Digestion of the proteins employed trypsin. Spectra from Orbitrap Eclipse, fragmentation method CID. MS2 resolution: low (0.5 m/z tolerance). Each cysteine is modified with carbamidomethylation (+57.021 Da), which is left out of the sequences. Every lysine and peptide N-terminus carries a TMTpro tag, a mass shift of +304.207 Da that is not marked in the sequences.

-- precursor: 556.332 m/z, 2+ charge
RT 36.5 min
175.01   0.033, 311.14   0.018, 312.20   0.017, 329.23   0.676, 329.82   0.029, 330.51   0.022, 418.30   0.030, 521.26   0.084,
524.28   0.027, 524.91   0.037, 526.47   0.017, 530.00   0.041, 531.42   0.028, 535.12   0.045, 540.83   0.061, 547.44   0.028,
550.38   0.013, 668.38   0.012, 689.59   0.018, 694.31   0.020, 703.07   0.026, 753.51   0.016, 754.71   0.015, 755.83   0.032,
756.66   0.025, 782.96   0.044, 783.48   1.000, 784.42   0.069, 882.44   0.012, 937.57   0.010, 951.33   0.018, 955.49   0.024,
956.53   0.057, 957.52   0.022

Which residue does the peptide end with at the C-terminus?
Arginine, i.e. R.

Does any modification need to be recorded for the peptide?
No.

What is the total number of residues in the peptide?
Its length is 7 residues.

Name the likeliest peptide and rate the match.
IIHDPGR
Conf.: strong

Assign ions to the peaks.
{"783.48": "b4", "329.23": "y3", "784.42": "b4 M+1", "175.01": "y1", "418.30": "b1", "531.42": "b2", "547.44": "precursor-H2O²⁺", "937.57": "b6"}

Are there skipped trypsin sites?
Count: 0.